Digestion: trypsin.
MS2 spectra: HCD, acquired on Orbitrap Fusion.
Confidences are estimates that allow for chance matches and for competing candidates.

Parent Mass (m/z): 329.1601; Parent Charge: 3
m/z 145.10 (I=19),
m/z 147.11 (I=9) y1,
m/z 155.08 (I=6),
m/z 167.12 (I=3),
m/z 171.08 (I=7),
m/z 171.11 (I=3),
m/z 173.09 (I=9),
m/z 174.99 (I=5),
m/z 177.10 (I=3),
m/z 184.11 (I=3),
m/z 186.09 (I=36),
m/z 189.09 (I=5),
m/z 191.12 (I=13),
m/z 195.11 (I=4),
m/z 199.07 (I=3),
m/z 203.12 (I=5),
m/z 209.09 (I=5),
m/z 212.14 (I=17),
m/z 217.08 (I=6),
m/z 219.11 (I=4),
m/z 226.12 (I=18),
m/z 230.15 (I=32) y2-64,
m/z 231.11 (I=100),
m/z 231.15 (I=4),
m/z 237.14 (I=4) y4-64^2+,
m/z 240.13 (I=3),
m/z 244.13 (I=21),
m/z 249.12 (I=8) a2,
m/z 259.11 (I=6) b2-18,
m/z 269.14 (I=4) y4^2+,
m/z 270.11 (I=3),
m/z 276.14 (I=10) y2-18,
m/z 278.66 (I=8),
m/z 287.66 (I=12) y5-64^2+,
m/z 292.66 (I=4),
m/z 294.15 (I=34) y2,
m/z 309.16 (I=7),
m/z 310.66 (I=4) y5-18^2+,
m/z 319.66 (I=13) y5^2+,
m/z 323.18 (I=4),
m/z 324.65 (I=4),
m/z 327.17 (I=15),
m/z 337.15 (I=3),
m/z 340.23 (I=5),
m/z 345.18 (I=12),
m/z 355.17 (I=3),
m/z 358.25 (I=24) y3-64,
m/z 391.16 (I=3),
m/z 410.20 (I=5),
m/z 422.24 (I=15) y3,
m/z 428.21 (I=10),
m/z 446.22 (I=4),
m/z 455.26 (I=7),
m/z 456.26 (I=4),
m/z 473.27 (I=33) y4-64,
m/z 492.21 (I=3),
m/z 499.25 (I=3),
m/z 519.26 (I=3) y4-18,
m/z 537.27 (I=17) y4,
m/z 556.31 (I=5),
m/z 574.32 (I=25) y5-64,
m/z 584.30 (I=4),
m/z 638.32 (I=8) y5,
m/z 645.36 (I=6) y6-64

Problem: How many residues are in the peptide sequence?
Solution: Residue count: 8.

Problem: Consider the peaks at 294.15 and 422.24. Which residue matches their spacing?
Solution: Subtraction gives 128.09, which matches the residue mass of lysine (K) (128.09).

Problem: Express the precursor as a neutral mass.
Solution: From (m/z − 1.00728) × 3 we get 984.458 Da.

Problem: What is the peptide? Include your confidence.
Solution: EFATDKM[+15.9949]K, probability 99%

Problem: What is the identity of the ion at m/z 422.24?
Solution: The peak at m/z 422.24 is the ion y3, which here means the last 3 residues (KMK), charge 1+.

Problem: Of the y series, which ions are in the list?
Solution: y1, y2, y3, y4 and y5.

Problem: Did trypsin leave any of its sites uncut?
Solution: It contains 1, located after K6.